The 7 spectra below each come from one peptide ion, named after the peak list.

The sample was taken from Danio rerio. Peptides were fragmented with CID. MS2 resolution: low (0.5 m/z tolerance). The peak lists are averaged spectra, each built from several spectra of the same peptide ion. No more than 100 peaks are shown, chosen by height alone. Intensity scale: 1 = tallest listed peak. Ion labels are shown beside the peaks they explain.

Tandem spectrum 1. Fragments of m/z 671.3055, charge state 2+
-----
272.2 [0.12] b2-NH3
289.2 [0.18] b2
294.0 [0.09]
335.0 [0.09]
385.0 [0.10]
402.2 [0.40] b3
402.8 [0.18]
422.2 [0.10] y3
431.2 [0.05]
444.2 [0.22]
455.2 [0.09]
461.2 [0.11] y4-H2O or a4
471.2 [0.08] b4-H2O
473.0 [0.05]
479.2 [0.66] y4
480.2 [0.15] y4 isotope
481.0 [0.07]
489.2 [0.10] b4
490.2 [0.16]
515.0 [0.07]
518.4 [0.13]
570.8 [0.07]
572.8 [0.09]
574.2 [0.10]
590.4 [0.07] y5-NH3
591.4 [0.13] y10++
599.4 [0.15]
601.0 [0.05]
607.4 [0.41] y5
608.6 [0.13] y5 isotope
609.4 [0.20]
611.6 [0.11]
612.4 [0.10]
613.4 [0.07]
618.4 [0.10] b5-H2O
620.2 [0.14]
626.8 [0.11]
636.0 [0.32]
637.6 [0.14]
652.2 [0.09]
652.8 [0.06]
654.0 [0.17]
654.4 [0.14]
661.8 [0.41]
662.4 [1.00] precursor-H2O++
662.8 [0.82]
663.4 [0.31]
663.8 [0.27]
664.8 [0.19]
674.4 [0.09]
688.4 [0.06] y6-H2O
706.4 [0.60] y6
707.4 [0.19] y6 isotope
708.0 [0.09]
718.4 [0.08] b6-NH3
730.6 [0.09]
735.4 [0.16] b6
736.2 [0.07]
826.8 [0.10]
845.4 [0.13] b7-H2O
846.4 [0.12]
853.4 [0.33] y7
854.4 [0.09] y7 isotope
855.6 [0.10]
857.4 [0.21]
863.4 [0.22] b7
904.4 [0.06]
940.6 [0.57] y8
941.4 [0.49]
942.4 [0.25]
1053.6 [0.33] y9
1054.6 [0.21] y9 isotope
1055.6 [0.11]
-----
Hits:
  C(cam)QLSFVQGSC(cam)R (99%)
PTMs: carbamidomethylation on C1 and carbamidomethylation on C10 | Calculated mass: 1340.5965 Da

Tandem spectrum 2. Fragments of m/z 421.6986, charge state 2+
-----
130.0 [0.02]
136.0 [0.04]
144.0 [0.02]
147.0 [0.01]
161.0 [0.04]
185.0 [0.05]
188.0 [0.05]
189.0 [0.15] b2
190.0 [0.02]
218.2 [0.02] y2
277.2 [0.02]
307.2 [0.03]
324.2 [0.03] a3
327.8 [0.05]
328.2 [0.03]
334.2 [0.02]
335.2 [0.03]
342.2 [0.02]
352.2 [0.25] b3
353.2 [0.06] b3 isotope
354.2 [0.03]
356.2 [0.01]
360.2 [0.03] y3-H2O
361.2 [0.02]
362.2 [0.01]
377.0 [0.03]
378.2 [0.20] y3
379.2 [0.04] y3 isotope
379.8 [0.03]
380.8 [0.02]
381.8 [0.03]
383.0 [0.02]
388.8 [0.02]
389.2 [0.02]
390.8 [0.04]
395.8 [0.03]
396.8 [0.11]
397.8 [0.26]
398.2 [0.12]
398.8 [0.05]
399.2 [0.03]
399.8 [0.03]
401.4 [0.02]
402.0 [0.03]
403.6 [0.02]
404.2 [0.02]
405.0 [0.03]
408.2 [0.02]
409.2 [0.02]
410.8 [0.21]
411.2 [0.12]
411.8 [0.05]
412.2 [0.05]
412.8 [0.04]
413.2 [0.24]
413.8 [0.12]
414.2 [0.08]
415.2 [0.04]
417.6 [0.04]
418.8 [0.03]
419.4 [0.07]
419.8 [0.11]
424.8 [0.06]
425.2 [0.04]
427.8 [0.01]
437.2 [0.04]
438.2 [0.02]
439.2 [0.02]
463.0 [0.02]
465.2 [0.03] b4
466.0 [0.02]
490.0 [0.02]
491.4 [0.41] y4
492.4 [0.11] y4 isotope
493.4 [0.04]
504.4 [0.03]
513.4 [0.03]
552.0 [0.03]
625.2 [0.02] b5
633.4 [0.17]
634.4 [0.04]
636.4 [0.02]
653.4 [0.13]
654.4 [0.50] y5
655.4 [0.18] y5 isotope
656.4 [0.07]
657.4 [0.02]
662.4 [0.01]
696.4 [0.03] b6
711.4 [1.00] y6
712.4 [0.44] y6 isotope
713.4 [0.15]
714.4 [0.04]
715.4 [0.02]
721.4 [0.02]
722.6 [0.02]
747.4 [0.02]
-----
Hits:
  MGYLC(cam)AK (99%)
PTMs: carbamidomethylation on C5 | Calculated mass: 841.3826 Da

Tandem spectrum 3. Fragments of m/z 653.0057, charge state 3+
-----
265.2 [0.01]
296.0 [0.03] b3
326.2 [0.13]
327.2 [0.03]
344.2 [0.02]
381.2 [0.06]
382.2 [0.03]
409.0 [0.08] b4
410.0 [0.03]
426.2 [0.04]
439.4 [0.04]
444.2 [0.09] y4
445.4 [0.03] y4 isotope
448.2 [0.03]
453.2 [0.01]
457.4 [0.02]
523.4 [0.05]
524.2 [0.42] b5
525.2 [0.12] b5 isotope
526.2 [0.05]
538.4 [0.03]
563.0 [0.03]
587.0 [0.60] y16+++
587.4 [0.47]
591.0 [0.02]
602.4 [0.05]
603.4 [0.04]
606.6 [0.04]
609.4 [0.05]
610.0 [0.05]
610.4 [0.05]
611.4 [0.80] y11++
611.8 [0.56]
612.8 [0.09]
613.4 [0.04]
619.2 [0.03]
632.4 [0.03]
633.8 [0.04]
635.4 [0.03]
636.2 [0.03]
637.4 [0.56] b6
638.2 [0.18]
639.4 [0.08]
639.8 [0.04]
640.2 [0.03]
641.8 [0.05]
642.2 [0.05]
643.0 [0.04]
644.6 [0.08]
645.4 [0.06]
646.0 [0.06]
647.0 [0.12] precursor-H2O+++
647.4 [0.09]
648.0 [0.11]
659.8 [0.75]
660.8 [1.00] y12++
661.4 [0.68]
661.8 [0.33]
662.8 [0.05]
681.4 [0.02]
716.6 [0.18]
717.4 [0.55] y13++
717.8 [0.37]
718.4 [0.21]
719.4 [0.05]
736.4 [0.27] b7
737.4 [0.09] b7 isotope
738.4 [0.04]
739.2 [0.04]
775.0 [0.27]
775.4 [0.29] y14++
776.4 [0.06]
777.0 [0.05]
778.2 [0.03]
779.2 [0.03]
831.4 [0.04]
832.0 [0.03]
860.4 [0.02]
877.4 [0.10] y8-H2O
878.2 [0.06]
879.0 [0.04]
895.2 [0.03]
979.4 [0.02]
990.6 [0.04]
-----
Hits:
  Q(pyro)SPIDIVPTQAQHDPSLK (90%)
PTMs: cyclisation to pyroglutamate on Q1 | Calculated mass: 1955.9953 Da

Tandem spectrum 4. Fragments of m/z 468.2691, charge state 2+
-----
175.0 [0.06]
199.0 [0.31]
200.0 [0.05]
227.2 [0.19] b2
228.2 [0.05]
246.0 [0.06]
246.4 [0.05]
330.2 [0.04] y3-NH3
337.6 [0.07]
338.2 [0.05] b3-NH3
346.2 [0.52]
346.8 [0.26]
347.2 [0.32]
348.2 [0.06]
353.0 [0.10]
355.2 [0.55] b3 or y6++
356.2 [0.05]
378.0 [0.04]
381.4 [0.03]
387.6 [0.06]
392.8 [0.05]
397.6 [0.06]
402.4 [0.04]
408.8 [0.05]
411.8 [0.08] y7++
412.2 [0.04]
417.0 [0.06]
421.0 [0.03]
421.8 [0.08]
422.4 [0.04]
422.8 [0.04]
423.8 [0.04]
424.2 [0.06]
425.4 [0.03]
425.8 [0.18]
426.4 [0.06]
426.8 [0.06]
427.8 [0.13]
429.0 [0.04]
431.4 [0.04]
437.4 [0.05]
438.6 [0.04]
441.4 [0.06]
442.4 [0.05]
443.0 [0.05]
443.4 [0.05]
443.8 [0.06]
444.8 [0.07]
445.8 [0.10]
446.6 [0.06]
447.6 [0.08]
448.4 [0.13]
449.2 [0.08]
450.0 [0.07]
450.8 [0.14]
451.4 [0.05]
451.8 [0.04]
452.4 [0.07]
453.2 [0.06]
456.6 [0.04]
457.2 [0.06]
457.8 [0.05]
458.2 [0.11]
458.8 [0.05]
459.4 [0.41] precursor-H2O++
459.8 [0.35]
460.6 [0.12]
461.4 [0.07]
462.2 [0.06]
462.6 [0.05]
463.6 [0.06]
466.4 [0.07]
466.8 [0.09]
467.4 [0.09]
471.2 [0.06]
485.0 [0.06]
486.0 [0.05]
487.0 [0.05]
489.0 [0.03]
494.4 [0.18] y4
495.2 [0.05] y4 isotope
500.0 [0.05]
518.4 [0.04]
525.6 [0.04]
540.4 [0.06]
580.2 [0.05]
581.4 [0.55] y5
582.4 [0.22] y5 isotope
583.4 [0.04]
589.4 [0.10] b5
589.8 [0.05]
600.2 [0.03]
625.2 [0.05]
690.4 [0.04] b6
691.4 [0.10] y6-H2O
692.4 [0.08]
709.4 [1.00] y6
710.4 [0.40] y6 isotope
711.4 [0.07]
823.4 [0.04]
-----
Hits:
  LLQSFTAR (99%)
PTMs: none | Calculated mass: 934.5236 Da

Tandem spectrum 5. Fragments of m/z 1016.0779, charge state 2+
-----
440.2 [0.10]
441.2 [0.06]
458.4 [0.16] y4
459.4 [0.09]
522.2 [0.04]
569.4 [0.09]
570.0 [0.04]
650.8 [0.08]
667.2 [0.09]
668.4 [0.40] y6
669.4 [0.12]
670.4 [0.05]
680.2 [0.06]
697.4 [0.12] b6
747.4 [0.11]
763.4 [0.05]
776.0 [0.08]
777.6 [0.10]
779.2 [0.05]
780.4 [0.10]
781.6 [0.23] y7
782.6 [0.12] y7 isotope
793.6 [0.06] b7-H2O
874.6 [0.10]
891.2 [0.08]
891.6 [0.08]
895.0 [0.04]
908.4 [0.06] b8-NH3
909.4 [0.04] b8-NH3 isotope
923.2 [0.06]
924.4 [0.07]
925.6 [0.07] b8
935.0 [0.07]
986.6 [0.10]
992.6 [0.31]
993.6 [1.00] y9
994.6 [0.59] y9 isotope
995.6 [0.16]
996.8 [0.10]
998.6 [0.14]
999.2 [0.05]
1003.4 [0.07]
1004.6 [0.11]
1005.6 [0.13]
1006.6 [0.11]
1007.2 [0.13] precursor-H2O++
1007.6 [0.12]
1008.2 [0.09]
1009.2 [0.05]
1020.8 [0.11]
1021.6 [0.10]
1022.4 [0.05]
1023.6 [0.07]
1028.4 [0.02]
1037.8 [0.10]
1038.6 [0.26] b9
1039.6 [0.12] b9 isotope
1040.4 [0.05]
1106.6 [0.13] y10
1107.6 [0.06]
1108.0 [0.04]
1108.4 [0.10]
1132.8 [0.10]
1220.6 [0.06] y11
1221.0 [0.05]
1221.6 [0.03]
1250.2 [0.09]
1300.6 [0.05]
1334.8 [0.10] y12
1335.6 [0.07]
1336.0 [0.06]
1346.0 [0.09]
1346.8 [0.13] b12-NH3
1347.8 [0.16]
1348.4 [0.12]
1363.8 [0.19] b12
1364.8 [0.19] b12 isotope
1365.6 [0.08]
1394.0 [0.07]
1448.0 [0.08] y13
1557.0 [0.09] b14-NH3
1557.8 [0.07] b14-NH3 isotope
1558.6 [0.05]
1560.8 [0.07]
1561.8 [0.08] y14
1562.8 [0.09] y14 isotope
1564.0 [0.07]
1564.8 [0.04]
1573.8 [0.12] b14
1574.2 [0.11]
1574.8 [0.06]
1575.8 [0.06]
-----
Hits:
  LQEVNLNNIPDIPIPTLK (99%)
PTMs: none | Calculated mass: 2030.1412 Da

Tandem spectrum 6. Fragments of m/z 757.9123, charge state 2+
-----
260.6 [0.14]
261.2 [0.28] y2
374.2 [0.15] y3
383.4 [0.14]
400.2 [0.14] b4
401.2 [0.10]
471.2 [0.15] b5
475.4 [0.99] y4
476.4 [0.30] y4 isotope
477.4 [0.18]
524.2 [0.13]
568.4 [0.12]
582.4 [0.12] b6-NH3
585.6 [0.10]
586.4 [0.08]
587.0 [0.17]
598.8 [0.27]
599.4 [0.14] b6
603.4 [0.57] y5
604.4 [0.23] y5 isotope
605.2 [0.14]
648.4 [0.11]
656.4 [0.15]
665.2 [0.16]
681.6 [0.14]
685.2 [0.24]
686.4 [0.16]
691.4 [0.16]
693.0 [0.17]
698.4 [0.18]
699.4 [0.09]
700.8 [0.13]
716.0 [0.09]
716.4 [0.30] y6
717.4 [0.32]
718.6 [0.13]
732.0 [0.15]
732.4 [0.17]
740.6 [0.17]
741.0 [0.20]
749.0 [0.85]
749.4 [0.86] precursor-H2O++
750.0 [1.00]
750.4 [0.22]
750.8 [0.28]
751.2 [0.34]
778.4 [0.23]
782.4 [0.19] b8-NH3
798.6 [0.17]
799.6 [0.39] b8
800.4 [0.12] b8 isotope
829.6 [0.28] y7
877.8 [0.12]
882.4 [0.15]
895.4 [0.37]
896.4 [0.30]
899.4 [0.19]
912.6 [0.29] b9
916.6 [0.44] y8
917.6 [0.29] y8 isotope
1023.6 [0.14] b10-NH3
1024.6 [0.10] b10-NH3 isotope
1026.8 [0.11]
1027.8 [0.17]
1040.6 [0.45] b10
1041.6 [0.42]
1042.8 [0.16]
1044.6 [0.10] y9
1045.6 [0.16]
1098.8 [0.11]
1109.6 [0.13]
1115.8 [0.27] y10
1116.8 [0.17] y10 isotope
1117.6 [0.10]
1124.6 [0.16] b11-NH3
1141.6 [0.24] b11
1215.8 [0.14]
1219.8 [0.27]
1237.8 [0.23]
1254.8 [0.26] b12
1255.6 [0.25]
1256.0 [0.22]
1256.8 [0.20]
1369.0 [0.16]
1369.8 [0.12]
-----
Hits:
  NADVAQSLLQTLNK (99%)
PTMs: none | Calculated mass: 1513.8100 Da

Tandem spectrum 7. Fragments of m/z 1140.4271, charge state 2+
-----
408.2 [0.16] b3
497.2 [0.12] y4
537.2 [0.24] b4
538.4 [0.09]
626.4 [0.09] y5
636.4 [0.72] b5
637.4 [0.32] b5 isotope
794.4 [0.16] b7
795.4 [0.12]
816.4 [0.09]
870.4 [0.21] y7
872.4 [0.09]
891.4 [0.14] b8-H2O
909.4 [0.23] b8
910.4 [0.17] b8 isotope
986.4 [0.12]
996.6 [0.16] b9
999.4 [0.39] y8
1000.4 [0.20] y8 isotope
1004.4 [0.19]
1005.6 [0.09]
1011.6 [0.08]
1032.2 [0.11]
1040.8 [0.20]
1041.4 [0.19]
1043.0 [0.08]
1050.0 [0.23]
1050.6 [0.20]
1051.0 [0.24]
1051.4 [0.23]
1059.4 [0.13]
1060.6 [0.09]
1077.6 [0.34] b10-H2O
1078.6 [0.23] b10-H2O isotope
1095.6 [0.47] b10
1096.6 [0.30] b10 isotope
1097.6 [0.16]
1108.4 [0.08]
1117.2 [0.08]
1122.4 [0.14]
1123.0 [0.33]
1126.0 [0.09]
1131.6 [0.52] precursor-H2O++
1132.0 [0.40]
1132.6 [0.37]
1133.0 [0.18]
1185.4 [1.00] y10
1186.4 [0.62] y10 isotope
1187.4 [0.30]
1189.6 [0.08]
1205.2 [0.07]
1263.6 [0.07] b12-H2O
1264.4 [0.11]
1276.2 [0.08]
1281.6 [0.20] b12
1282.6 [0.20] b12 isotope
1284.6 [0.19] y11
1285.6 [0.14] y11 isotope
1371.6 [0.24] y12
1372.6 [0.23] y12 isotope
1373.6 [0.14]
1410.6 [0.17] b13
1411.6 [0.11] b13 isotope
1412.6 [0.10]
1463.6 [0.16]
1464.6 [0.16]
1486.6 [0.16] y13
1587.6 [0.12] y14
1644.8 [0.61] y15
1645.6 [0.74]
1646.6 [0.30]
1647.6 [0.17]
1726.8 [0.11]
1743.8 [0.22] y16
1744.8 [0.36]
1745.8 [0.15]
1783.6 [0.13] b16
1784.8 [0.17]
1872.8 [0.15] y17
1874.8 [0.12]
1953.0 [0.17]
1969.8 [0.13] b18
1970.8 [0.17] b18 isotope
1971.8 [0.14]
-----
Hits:
  DYEEVGTDSVGEEDEEGEEY (99%)
PTMs: none | Calculated mass: 2278.8397 Da